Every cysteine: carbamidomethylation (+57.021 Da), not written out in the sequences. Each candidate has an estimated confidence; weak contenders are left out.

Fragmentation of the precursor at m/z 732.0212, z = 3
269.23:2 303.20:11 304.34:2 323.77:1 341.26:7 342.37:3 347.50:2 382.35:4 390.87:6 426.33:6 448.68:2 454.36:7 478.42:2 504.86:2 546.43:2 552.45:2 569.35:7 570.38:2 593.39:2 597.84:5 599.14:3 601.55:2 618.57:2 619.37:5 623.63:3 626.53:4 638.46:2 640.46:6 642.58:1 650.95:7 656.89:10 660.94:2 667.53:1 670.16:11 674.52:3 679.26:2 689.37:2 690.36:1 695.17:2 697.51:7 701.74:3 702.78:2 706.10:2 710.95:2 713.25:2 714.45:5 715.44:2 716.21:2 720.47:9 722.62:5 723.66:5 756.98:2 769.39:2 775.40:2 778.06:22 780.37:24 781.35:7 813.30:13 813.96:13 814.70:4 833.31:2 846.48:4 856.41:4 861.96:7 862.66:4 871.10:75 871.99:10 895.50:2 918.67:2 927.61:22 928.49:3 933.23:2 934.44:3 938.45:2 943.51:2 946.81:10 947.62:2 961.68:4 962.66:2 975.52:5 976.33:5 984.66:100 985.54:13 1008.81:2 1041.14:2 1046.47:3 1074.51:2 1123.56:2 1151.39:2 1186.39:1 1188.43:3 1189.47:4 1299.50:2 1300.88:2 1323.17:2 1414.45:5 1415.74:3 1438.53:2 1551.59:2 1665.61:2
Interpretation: LINIDATDSGGELDPHGADQR (confident, 99%)
Molecular formula: C90H144N28O36
Explained intensity: 61%
Bonds covered: 11 of 20
Protein: Macrofage activating glycoprotein (M408DRAFT_332704, A0A0C2W8Q9)
Position in protein: 136-156
Cleavage: one end was not made by the enzyme
Fragment annotation:
m/z 303.20: y2
m/z 341.26: b3
m/z 390.87: y7(2+)
m/z 426.33: a4
m/z 454.36: b4
m/z 546.43: y5
m/z 597.84: y11(2+)
m/z 626.53: y12(2+)
m/z 640.46: b6
m/z 656.89: y19(3+)
m/z 670.16: y13(2+)
m/z 778.06: y15(2+)
m/z 780.37: y7
m/z 781.35: y7 M+1
m/z 813.30: y16(2+)
m/z 856.41: b8
m/z 861.96: y17-H2O(2+)
m/z 871.10: y17(2+)
m/z 927.61: y18(2+)
m/z 946.81: b19(2+)
m/z 975.52: y19-H2O(2+)
m/z 984.66: y19(2+)

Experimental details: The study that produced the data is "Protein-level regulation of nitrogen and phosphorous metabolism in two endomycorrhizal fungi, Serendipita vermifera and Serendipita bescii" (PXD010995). The sample is from Serendipita vermifera MAFF 305830. Conditions of this sample: method: 2D LC-MS/MS, LTQ Orbitrap. Digestion was done with trypsin. Expect fragment mass errors of up to 0.5 m/z.